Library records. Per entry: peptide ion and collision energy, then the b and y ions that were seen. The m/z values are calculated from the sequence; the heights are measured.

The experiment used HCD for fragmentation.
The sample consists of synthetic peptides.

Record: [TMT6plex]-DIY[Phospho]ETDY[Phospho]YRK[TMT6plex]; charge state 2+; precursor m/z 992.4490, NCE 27
345.197	8799 = b1
376.276	5200 = y1
458.281	3799 = b2
532.377	1100 = y2
695.440	1500 = y3
701.311	1899 = b3
763.812	400 = y8++
804.815	700 = b9++
820.354	5601 = y9++
830.353	2300 = b4
931.401	700 = b5
938.470	10000 = y4
1046.428	8301 = b6
1053.497	900 = y5
1154.544	1500 = y6
1289.458	700 = b7
1526.617	800 = y8
1608.622	700 = b9
1639.701	1600 = y9

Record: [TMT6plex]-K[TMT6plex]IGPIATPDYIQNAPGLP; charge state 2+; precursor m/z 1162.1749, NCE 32
116.071	900 = y1
229.155	900 = y2
383.229	7998 = y4
454.266	1200 = y5
587.428	3999 = b1
676.421	7900 = b9++
700.512	3301 = b2
757.534	1500 = b3
757.953	9800 = b10++
814.495	7300 = b11++
878.524	7402 = b12++
935.546	7998 = b13++
967.670	2600 = b5
971.064	10000 = b14++
1038.708	3401 = b6
1048.101	700 = b16++
1104.643	600 = b17++
1139.755	7202 = b7
1351.835	2700 = b9
1514.898	1100 = b10
1627.982	900 = b11

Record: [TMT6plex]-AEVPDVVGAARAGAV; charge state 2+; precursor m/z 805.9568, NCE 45
118.086	200 = y1
189.123	200 = y2
301.207	4199 = b1
317.182	100 = y4
430.250	10000 = b2
473.283	300 = y5
529.318	2700 = b3
544.320	200 = y6
615.357	200 = y7
626.371	100 = b4
672.379	600 = y8
741.398	3301 = b5
771.447	1700 = y9
840.466	1100 = b6
870.516	2200 = y10
939.535	200 = b7
985.543	200 = y11
996.556	200 = b8
1082.595	1200 = y12
1181.664	300 = y13
1310.706	100 = y14

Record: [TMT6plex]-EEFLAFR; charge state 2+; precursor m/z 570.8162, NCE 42
175.119	10000 = y1
322.187	1100 = y2
359.213	2700 = b1
393.224	1200 = y3
488.255	6899 = b2
506.309	800 = y4
635.324	8999 = b3
653.377	2200 = y5
748.408	5400 = b4
782.420	1700 = y6
819.445	3000 = b5

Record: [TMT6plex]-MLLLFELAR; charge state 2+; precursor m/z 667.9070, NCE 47
175.119	10000 = y1
246.156	1000 = y2
359.240	2100 = y3
361.211	5200 = b1
474.295	6001 = b2
488.283	500 = y4
587.379	7998 = b3
635.351	600 = y5
700.463	5801 = b4
748.435	500 = y6
847.531	1600 = b5
861.519	900 = y7
974.603	600 = y8
976.574	900 = b6

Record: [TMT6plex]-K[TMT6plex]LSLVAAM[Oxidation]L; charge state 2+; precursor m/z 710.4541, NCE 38
132.102	100 = y1
279.137	1700 = y2
350.174	400 = y3
421.212	100 = y4
450.818	4399 = b4++
500.352	6899 = b5++
535.871	10000 = b6++
571.389	7798 = b7++
587.428	600 = b1
644.907	700 = b8++
700.512	300 = b2
787.544	500 = b3
900.628	900 = b4
999.697	1100 = b5
1070.734	900 = b6
1141.771	500 = b7

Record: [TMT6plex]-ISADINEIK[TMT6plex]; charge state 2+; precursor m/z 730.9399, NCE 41
343.254	4299 = b1
376.276	9600 = y1
430.286	2900 = b2
489.360	4299 = y2
501.323	1300 = b3
616.350	10000 = b4
618.402	800 = y3
729.434	1500 = b5
732.445	1500 = y4
843.477	2300 = b6
845.529	1400 = y5
960.556	500 = y6
972.520	3201 = b7
1031.593	300 = y7
1085.604	700 = b8
1118.625	1000 = y8

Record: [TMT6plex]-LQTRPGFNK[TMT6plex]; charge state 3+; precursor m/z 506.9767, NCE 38
319.197	200 = y3++
343.254	6299 = b1
364.734	6802 = b4++
376.276	5200 = y1
396.234	5400 = y5++
413.261	100 = b5++
441.772	400 = b6++
471.313	7798 = b2
474.285	900 = y6++
490.319	7998 = y2
515.306	500 = b7++
524.809	2200 = y7++
572.361	3201 = b3
588.838	4399 = y8++
637.387	3301 = y3
694.409	4700 = y4
728.462	500 = b4
791.461	10000 = y5

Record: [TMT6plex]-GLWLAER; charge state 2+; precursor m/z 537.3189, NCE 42
175.119	10000 = y1
287.192	2500 = b1
304.162	600 = y2
375.199	1000 = y3
400.276	5801 = b2
488.283	800 = y4
586.355	7900 = b3
674.362	1000 = y5
699.439	3999 = b4
770.476	1400 = b5
787.446	400 = y6

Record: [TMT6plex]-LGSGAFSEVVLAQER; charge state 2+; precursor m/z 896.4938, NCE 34
175.119	9302 = y1
304.162	2900 = y2
343.254	10000 = b1
400.276	3301 = b2
432.220	1000 = y3
487.308	4199 = b3
503.257	2300 = y4
544.329	2900 = b4
615.366	5000 = b5
616.341	1700 = y5
715.410	1801 = y6
762.435	3701 = b6
814.478	3799 = y7
849.467	2000 = b7
943.521	800 = y8
978.509	8198 = b8
1030.553	2200 = y9
1077.578	6802 = b9
1176.646	6802 = b10
1177.621	4700 = y10
1248.658	900 = y11
1289.730	3899 = b11
1305.680	3401 = y12
1360.767	2500 = b12
1392.712	1500 = y13
1449.733	8398 = y14

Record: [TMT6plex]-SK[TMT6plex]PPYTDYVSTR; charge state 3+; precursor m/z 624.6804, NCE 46
175.119	7998 = y1
276.167	1100 = y2
317.202	3401 = b1
337.734	4099 = b2++
363.199	1000 = y3
386.260	1400 = b3++
462.267	1000 = y4
516.318	2200 = b5++
566.842	500 = b6++
599.791	300 = y10++
624.355	10000 = b7++
625.330	9399 = y5
674.460	900 = b2
705.887	400 = b8++
740.357	1400 = y6
841.405	1600 = y7
1004.468	1000 = y8
1101.521	2100 = y9
1198.574	2400 = y10
1247.704	300 = b7

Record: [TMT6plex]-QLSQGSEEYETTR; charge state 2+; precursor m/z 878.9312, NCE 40
175.119	10000 = y1
276.167	3101 = y2
358.229	1200 = b1
377.214	7798 = y3
506.257	1600 = y4
558.345	7500 = b3
669.320	5601 = y5
686.403	6201 = b4
743.425	3101 = b5
798.363	3601 = y6
830.457	3201 = b6
927.405	1000 = y7
959.500	3899 = b7
1014.437	1200 = y8
1071.459	5200 = y9
1088.542	5200 = b8
1199.517	2600 = y10
1251.605	900 = b9
1380.648	1100 = b10
1582.743	1400 = b12

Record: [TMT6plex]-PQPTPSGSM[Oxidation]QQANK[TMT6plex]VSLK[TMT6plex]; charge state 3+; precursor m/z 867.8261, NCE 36
327.223	200 = b1
376.276	4600 = y1
455.282	10000 = b2
489.360	1400 = y2
516.863	1100 = y5++
552.334	400 = b3
573.884	1400 = y6++
576.392	5098 = y3
609.403	1500 = y7++
653.382	4700 = b4
673.432	800 = y8++
675.460	3000 = y4
737.461	900 = y9++
750.435	200 = b5
837.467	1200 = b6
883.006	300 = y12++
894.488	900 = b7
964.009	600 = b14++
975.048	1300 = y14++
981.520	2300 = b8
1013.543	400 = b15++
1025.572	900 = y15++
1032.718	700 = y5
1057.059	300 = b16++
1074.098	1899 = y16++
1113.601	600 = b17++
1128.556	500 = b9
1146.761	1600 = y6
1217.798	1300 = y7
1345.857	400 = y8